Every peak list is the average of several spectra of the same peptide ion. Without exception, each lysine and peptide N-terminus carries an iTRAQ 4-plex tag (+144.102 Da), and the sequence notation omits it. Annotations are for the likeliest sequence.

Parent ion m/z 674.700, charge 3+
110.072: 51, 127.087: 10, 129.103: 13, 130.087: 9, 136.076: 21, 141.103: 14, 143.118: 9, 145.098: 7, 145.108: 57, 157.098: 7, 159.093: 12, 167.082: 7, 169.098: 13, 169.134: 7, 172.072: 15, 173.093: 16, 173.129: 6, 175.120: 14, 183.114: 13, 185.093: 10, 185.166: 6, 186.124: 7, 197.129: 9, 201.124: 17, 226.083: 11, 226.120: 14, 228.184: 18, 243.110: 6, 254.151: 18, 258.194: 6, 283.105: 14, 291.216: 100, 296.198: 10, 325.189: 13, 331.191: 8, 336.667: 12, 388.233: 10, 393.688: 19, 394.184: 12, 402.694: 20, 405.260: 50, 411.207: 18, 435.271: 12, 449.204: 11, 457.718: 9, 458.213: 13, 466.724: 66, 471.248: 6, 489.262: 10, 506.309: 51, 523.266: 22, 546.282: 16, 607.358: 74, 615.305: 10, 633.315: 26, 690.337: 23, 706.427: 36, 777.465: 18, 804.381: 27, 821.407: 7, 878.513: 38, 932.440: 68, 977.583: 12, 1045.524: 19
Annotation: int TA-28 at 145.098, whole tag at 145.108, imm. W at 159.093, int GN at 172.072, int TA at 173.093, int VT-28 at 173.129, int VT-18 at 183.114, int VT at 201.124, int NQ at 243.110, y1 at 291.216, b1 at 331.191, y2-17 at 388.233, y2 at 405.260, b3-18 at 471.248, b3 at 489.262, y3 at 506.309, b4 at 546.282, y4 at 607.358, b5-18 at 615.305, b5 at 633.315, b6 at 690.337, y5 at 706.427, y6 at 777.465, b7 at 804.381, y7 at 878.513, b8 at 932.440, y8 at 977.583, b9 at 1045.524
First choice: WGTGSGNQLVTAVTTNK
Posterior probability: 99%
Mods: only the fixed ones
Elemental formula: C82[13C]6H144N24[15N]2O28
Theoretical neutral mass: 2021.0785 Da
Matched intensity: 59%
Residues the ladder does not order: G2-T3

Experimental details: Organism of origin: Plasmodium falciparum. Frag. method: HCD.